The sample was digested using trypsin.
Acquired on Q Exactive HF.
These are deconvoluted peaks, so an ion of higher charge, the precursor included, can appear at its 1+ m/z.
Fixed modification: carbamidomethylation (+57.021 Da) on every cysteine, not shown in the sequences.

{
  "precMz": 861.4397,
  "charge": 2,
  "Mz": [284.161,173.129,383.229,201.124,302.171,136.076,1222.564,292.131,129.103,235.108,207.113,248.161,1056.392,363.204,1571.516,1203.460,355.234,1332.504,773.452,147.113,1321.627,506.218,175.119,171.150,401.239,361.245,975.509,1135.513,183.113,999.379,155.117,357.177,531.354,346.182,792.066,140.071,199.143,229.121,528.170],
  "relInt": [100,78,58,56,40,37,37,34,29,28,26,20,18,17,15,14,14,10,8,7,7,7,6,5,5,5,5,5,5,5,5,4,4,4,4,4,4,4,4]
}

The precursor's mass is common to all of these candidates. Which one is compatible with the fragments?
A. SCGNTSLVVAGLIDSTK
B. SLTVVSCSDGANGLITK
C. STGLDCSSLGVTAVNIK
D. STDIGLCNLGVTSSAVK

Answer: B, SLTVVSCSDGANGLITK. Matches (b and y ions) = 2 for A, 10 for B, 2 for C and 1 for D.

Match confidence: 0.99
Peak assignments:
mz,ion
147.113,y1 +K
248.161,y2 +T
361.245,y3 +I
531.354,y5 +GL
773.452,y8 +GAN
975.509,y10 +SD
1222.564,y12 +SC
201.124,b2 +SL
302.171,b3 +T
401.239,b4 +V
129.103,y1-H2O
183.113,b2-H2O
284.161,b3-H2O
383.229,b4-H2O
173.129,a2
171.150,int(VV-CO)
199.143,int(VV)